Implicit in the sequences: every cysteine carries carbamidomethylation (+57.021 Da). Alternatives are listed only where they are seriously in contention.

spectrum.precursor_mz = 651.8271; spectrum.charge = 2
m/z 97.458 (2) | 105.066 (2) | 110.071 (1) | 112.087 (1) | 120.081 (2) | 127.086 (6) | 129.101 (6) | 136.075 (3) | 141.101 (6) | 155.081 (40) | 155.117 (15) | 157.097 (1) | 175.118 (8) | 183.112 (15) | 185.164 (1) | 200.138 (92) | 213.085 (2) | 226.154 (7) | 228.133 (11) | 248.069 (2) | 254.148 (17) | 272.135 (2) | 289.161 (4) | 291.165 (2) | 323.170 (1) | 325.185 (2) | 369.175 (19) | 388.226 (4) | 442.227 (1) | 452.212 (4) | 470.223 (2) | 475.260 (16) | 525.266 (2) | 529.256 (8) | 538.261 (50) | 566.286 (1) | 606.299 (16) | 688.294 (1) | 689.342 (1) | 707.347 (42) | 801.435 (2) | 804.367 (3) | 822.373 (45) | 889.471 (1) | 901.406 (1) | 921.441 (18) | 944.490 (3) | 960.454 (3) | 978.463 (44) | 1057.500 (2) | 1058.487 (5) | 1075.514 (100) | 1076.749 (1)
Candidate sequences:
* NIPGVDTMSVNR [0.99]
Calculated mass: 1301.6398 Da | Mass error: -0.1 ppm | Share of listed intensity explained: 88% | Backbone bonds with an ion: 10 of 11 | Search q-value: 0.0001 | Protein: AAEL009994-PA (AaeL_AAEL009994, Q16U76) | Position in protein: 226-237 | Protein's organism: Aedes aegypti | Neutral mass: 1301.640 Da | Order taken from the database: N1-I2
Assignments:
m/z 97.458 (2) = ? | 105.066 (2) = ? | 110.071 (1) = ? | 112.087 (1) = immonium R-17 | 120.081 (2) = ? | 127.086 (6) = internal PG-28 | 129.101 (6) = internal GV-28 | 136.075 (3) = ? | 141.101 (6) = ? | 155.081 (40) = internal PG | 155.117 (15) = ? | 157.097 (1) = internal GV | 175.118 (8) = y1 | 183.112 (15) = ? | 185.164 (1) = ? | 200.138 (92) = a2 | 213.085 (2) = ? | 226.154 (7) = ? | 228.133 (11) = b2 | 248.069 (2) = ? | 254.148 (17) = internal PGV | 272.135 (2) = y2-17 | 289.161 (4) = y2 | 291.165 (2) = ? | 323.170 (1) = ? | 325.185 (2) = b3 | 369.175 (19) = internal PGVD | 388.226 (4) = y3 | 442.227 (1) = ? | 452.212 (4) = ? | 470.223 (2) = internal PGVDT | 475.260 (16) = y4 | 525.266 (2) = ? | 529.256 (8) = y10-18^2 | 538.261 (50) = y10^2 | 566.286 (1) = ? | 606.299 (16) = y5 | 688.294 (1) = ? | 689.342 (1) = y6-18 | 707.347 (42) = y6 | 801.435 (2) = ? | 804.367 (3) = y7-18 | 822.373 (45) = y7 | 889.471 (1) = ? | 901.406 (1) = ? | 921.441 (18) = y8 | 944.490 (3) = ? | 960.454 (3) = y9-18 | 978.463 (44) = y9 | 1057.500 (2) = y10-18 | 1058.487 (5) = y10-17 | 1075.514 (100) = y10 | 1076.749 (1) = ?

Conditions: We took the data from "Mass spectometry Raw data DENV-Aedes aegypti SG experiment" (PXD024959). The study's record names Aedes aegypti and Dengue virus. The protease here was trypsin.